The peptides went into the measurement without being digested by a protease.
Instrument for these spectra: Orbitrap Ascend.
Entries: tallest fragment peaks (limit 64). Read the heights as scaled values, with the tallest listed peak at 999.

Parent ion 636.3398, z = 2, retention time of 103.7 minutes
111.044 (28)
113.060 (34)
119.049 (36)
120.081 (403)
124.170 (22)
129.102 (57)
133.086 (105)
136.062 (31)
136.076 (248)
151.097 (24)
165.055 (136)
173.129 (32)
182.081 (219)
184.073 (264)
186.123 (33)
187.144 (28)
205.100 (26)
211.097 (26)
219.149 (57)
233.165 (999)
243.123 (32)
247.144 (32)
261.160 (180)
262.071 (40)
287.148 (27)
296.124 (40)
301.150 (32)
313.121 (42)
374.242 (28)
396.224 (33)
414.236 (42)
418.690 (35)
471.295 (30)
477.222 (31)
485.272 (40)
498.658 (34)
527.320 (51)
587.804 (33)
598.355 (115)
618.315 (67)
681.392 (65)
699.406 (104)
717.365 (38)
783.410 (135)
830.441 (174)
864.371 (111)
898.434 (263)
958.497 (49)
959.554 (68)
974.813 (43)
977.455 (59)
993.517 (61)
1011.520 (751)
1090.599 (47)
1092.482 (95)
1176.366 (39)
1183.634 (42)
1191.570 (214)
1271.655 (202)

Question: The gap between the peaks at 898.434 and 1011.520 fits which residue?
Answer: With a residue mass of 113.084, leucine or isoleucine (L/I) matches the gap of 113.086.

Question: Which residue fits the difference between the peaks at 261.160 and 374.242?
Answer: Here the gap is 113.082, a match for leucine or isoleucine (L/I) with its residue mass of 113.084.

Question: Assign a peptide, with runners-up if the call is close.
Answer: FILDGKLATMY
Reliability: 0.99

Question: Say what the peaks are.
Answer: 120.081 is imm. F | 136.076 is imm. Y | 182.081 is y1 | 186.123 is int GK | 233.165 is a2 | 261.160 is b2 | 301.150 is int DGK | 313.121 is y2 | 374.242 is b3 | 414.236 is int LDGK | 783.410 is y7 | 898.434 is y8 | 959.554 is b9 | 993.517 is y9-H2O | 1011.520 is y9 | 1090.599 is b10